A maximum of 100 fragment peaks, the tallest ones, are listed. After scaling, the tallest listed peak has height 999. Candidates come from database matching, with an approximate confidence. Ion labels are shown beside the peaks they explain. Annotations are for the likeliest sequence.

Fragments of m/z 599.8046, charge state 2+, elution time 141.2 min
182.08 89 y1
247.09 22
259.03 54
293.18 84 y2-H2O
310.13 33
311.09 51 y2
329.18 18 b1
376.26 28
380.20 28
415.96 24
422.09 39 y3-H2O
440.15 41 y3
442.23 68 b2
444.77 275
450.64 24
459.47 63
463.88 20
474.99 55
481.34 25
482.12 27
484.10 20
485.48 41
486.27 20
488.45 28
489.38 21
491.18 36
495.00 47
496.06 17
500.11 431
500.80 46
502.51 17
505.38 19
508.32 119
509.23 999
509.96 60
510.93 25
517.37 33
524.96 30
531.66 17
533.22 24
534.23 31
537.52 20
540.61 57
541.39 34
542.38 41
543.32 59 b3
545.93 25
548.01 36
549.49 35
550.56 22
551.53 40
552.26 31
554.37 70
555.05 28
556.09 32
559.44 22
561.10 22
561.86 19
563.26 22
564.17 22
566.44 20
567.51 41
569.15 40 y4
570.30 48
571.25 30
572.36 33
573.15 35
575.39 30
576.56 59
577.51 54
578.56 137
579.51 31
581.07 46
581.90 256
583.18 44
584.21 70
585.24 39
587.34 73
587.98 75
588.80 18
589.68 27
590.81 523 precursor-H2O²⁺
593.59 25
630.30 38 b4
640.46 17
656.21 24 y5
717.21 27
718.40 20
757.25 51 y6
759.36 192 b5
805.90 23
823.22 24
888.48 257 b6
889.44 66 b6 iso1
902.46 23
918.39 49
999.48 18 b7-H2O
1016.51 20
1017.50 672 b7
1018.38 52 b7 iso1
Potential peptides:
* [+229.1629]-VLTSEEEY [99%]
Chemical formula: C50[13C]4H84N9[15N]O20
Calculated monoisotopic mass: 1197.5968 Da
Error: -1.8 ppm
Peptide ends: one end was not made by the enzyme
Stretches of unproven order: none

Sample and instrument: The analysed material came from Rattus norvegicus. Digestion protease: trypsin. The spectra come from Orbitrap Fusion Lumos, and fragmentation was by CID. Fragment masses are of low resolution, good to about 0.5 m/z.